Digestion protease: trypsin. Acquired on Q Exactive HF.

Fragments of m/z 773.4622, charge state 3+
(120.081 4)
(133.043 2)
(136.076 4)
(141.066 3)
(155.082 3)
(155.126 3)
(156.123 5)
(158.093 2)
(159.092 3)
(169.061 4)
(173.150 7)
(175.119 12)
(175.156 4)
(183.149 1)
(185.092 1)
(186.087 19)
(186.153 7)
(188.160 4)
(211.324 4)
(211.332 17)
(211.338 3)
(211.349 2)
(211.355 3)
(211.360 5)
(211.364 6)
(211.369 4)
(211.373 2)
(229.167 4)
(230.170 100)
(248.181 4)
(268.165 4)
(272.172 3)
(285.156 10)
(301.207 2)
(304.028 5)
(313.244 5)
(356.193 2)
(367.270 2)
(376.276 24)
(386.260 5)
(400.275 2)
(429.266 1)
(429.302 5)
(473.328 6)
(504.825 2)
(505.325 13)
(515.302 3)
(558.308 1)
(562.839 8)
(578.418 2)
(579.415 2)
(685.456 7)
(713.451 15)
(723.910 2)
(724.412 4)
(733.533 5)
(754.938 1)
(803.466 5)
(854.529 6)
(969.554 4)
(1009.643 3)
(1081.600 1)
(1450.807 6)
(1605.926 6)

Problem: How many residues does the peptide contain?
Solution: It has 15 residues.

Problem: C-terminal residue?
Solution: Lysine [K].

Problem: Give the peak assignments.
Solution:
376.28: y1 +K[+229.1629]
733.53: y2 +K[+229.1629]
367.27: y2^2
1009.64: y4 +FE
505.33: y4^2
562.84: y5^2 +D
754.94: y9^2
1605.93: y10 +P
803.47: y10^2
186.09: b2 +AN
285.16: b3 +V
356.19: b4 +A
713.45: b5 +K[+229.1629]
169.06: b2-NH3
158.09: a2
685.46: a5
268.17: internal-PGL
120.08: immonium F
230.17: whole tag

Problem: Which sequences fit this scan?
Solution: ANVAK[+229.1629]PGLVDDFEK[+229.1629]K[+229.1629]
Reliability: almost certain, 99%